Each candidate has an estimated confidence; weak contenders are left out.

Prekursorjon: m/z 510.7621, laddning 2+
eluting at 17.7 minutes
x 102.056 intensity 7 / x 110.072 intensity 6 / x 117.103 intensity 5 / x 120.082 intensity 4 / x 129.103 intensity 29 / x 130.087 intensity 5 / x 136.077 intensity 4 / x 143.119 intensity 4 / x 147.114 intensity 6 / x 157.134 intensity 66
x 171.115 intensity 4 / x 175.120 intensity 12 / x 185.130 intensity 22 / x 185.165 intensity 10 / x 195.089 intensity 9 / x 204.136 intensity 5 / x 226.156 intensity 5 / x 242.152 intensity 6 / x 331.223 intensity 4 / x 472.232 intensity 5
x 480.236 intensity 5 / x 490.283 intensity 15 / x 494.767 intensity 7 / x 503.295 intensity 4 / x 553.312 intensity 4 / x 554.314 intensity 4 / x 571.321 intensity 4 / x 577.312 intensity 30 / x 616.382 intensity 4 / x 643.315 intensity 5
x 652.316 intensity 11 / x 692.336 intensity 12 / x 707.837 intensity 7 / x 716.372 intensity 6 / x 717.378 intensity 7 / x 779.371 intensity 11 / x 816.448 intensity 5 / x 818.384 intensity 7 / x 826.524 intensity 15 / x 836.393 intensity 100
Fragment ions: 175.12 = y1; 490.28 = y4; 577.31 = y5; 692.34 = y6; 779.37 = y7; 836.39 = y8; 185.13 = b2; 242.15 = b3; 818.38 = y8-18; 157.13 = a2; 143.12 = internal LG-28; 171.12 = internal LG; 120.08 = F immonium
Best hit: ALGSDSPFAR [very high, 99%]
PTMs: none | Elemental formula: C44H69N13O15 | Calculated mass: 1019.5036 Da | Mass error: +5.9 ppm | Matched intensity: 61% | Organism: Acididesulfobacillus acetoxydans | Residues whose order the peaks leave open: A1-L2, P7-A9

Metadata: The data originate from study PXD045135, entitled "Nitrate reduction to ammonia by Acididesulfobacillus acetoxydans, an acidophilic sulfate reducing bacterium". Material from Acididesulfobacillus acetoxydans was analysed. The sample: strain: DSM 29876; material: cells; medium: anoxic basal medium with glycerol and yeast extract; time: mid-exponential phase; treatment: nitrate as electron acceptor (20 mM nitrate). The sample was digested using trypsin. Which instrument and fragmentation? Orbitrap Exploris 480 and HCD.